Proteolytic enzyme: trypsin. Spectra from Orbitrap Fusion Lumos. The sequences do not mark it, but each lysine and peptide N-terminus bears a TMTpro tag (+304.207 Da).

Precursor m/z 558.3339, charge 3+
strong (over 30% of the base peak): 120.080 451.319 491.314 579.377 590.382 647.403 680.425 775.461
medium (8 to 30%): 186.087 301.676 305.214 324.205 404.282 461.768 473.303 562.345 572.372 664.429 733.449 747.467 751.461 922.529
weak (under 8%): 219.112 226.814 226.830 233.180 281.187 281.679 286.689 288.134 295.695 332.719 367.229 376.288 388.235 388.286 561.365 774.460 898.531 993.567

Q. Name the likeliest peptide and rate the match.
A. VSVGQFATQK
Conf.: confident, 99%

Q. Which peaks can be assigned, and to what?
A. Imm-F = 120.080, internal GQ = 186.087, internal FA = 219.112, y2-NH3^2 = 281.679, tag ion = 305.214, y4-H2O^2 = 367.229, a1 = 376.288, b1 = 404.282, y1 = 451.319, b2-H2O = 473.303, b2 = 491.314, y2-H2O = 561.365, y2-NH3 = 562.345, b3-H2O = 572.372, y2 = 579.377, b3 = 590.382, b4 = 647.403, y3 = 680.425, y4-H2O = 733.449, a5 = 747.467, y4 = 751.461, b5 = 775.461, y5 = 898.531, b6 = 922.529, b7 = 993.567

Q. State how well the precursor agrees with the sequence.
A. A theoretical m/z of 558.3341 puts the error at -0.4 ppm.

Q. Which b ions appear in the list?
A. b1, b2, b3, b4, b5, b6 and b7.